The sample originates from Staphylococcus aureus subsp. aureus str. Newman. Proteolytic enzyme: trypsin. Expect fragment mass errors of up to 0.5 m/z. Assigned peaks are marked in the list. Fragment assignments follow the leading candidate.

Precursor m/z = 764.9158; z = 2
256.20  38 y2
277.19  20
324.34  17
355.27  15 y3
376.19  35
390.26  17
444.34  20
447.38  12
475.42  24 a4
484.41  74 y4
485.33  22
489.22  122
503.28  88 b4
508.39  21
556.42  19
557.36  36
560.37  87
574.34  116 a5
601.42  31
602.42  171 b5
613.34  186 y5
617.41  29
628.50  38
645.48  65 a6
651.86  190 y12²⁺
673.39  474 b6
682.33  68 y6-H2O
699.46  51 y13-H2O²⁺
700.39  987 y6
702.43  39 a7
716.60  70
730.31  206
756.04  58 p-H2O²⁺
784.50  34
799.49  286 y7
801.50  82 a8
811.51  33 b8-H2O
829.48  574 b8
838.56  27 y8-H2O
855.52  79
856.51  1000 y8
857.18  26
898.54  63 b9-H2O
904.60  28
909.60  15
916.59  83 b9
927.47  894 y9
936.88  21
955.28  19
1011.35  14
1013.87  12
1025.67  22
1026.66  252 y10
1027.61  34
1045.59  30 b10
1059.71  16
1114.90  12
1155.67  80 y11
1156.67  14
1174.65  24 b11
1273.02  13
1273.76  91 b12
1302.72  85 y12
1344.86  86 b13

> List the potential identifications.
{"ILFEVAGVSEEVAR(+10)": "99%"}

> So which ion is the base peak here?
m/z 856.51 is labelled y8, which refers to the last 8 residues (GVSEEVAR), charge 1+.

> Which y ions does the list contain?
y2, y3, y4, y5, y6, y7, y8, y9, y10, y11 and y12.